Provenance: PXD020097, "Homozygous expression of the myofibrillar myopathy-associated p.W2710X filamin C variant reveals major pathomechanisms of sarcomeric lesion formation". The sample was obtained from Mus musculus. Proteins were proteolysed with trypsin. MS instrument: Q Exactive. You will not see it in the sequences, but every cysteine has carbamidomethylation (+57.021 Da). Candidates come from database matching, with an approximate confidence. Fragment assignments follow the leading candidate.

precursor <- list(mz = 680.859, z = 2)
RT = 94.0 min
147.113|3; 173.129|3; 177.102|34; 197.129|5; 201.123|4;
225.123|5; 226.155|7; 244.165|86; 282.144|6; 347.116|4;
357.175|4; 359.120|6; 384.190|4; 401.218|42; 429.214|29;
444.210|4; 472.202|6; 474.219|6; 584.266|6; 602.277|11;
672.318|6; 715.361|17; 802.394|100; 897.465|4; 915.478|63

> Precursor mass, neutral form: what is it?
Applying (m/z − 1.00728) × 2 yields 1359.703 Da.

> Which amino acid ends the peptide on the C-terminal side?
It is lysine (K).

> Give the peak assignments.
147.113 → y1+
244.165 → y2+
474.219 → y4+
602.277 → y5+
715.361 → y6+
802.394 → y7+
915.478 → y8+
226.155 → y2-H2O+
584.266 → y5-H2O+
897.465 → y8-H2O+
225.123 → b2-NH3+
282.144 → b3-NH3+
429.214 → b4-NH3+
173.129 → internal LS-CO
201.123 → internal LS
357.175 → internal LQD
359.120 → internal QDD
444.210 → internal SLQD
472.202 → internal LQDD

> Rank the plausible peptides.
1. QIGFLSLQDDPK (prob. 99%)

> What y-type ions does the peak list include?
y1, y2, y4, y5, y6, y7 and y8.

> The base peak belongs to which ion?
The ion y7+ accounts for m/z 802.394: the last 7 residues (SLQDDPK), charge 1+.

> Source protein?
Nebulin (Neb, A0A571BF58), residues 1582 to 1593.

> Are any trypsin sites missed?
No missed sites.